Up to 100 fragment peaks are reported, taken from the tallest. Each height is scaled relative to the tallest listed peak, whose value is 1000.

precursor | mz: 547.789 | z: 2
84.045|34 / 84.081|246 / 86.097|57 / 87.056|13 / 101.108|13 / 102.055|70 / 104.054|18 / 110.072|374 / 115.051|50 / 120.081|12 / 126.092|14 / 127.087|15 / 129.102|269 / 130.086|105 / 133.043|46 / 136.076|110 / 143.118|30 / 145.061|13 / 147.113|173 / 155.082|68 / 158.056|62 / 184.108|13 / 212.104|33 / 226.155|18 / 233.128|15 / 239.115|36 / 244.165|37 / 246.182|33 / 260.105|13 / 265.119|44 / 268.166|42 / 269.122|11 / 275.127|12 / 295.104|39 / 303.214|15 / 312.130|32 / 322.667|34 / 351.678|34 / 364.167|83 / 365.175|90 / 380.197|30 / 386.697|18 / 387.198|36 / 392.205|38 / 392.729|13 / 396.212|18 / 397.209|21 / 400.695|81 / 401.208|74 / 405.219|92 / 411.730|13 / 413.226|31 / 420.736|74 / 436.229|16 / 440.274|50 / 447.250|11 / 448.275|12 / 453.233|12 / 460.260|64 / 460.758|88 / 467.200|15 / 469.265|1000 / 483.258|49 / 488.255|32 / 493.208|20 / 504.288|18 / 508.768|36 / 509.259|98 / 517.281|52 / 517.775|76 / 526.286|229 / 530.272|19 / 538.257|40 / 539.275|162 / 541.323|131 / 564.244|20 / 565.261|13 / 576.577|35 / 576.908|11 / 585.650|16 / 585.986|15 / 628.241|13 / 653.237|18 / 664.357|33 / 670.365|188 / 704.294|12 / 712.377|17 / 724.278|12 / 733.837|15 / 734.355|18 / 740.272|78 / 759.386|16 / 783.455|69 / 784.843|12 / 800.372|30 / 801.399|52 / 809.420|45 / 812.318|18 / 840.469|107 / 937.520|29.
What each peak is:
- 147.113: y1+
- 303.214: y2+
- 440.274: y3+
- 541.323: y4+
- 670.365: y5+
- 783.455: y6+
- 840.469: y7+
- 420.736: y7++
- 937.520: y8+
- 469.265: y8++
- 158.056: b1+
- 312.130: b3+
- 129.102: y1-H2O+
- 130.086: y1-NH3+
- 411.730: y7-H2O++
- 460.260: y8-H2O++
- 295.104: b3-NH3+
- 539.275: precursor-NH3++
- 127.087: PG-CO internal
- 155.082: PG internal
- 239.115: TH internal
- 268.166: PGL internal
- 397.209: PGLE internal
- 84.045: immonium E-H2O
- 84.081: immonium K-NH3
- 86.097: immonium L/I
- 87.056: immonium N
- 101.108: immonium K
- 102.055: immonium E
- 110.072: immonium H
Proposed sequence: [Carbamyl]-NPGLETHRK
How sure: 0.99
Lower-ranked matches: -
Mods: carbamylation on the N-terminus
Monoisotopic mass: 1093.5629 Da
Bonds covered: 8 of 8
Protein match: Aprataxin (APTX, Q7Z2E3)
Organism: Homo sapiens
Precursor neutral mass: 1093.563 Da

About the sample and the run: The sample material stems from Homo sapiens. Conditions of this sample: strain: U2OS; treatment: hydroxyurea; time: 24 h; extract: His10-SUMO-2 conjugate purification (denaturing). Peptides were generated by digestion with trypsin. Fragmentation by HCD.